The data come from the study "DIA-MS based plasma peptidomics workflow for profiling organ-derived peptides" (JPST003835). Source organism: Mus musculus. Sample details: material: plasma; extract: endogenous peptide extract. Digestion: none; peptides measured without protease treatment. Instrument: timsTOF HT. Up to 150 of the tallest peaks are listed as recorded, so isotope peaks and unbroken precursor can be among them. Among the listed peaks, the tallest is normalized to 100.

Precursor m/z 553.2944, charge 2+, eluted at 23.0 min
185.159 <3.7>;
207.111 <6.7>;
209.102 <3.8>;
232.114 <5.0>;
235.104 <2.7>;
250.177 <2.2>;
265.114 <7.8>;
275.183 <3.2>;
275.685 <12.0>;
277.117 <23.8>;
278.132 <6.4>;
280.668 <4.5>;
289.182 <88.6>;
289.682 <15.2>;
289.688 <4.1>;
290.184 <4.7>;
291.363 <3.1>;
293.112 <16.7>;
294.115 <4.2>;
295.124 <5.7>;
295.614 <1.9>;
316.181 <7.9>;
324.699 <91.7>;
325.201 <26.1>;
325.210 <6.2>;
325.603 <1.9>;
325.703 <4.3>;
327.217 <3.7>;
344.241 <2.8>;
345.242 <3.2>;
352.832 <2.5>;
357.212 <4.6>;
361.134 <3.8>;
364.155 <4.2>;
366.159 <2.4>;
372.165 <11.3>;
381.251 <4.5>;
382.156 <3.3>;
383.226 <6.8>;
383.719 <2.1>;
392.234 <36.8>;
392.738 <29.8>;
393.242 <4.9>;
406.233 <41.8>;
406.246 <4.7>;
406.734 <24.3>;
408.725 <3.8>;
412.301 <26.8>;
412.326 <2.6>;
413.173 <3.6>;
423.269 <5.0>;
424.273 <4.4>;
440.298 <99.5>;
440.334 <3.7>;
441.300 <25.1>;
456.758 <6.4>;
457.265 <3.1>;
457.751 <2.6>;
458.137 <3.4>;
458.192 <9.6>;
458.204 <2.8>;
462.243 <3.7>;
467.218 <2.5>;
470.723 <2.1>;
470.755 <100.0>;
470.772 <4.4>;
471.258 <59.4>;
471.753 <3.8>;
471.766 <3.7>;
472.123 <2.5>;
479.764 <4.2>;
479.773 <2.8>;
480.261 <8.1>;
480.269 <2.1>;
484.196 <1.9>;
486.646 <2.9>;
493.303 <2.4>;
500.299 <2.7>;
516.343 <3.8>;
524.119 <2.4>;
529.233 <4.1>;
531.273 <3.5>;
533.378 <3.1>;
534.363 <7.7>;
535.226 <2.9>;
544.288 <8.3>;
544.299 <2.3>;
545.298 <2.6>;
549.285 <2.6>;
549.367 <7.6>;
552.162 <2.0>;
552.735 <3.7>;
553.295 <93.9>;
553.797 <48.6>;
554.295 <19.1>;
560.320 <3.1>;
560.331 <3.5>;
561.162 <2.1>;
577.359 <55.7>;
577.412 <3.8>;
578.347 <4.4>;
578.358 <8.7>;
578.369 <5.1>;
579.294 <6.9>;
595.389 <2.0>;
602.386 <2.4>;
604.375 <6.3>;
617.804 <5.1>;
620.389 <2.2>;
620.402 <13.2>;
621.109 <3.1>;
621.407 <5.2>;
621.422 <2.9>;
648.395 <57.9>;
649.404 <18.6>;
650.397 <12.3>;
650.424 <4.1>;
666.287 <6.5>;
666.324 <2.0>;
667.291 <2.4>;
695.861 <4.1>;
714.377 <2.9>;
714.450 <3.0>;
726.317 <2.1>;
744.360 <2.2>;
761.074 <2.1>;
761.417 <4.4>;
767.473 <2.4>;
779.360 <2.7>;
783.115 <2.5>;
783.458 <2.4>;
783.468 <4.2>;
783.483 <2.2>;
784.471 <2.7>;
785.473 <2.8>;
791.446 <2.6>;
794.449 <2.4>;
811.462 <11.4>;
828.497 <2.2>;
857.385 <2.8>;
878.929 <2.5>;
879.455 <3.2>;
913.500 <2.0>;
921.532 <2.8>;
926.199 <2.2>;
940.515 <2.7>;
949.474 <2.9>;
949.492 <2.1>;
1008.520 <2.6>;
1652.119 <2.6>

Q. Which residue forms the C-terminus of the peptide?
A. That is phenylalanine (F).

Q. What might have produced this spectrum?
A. RGLIHAYEF (confidence 99%)

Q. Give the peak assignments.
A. internal-HA at 209.102, y2-H2O at 277.117, b5-NH3++ at 280.668, b5++ at 289.182, b5++ isotope at 289.682, b5++ 2nd isotope at 290.184, internal-YE at 293.112, internal-YE isotope at 294.115, y2 at 295.124, b6-NH3++ at 316.181, b6++ at 324.699, b6++ isotope at 325.201, b6++ 2nd isotope at 325.703, b3 at 327.217, internal-HAY at 372.165, b7++ at 406.233, b7++ isotope at 406.734, a4 at 412.301, b4-NH3 at 423.269, b4 at 440.298, b4 isotope at 441.300, y3 at 458.192, b8-NH3++ at 462.243, b8++ at 470.755, b8++ isotope at 471.258, y4 at 529.233, parent-H2O++ at 544.288, parent++ at 553.295, parent++ isotope at 553.797, parent++ 2nd isotope at 554.295, b5-NH3 at 560.331, b5 at 577.359, b5 isotope at 578.358, a6 at 620.402, a6 isotope at 621.407, b6 at 648.395, b6 isotope at 649.404, y5 at 666.287, y5 isotope at 667.291, y6 at 779.360, a7 at 783.468, a7 isotope at 784.471, b7 at 811.462, b8 at 940.515, y8 at 949.474

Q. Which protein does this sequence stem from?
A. F-box/WD repeat-containing protein 8 (Fbxw8, Q8BIA4), residues 553 to 561.

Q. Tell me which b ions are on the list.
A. b3, b4, b5, b6, b7 and b8.

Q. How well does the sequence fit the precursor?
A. Calculation gives m/z 553.2931, hence an error of +2.4 ppm.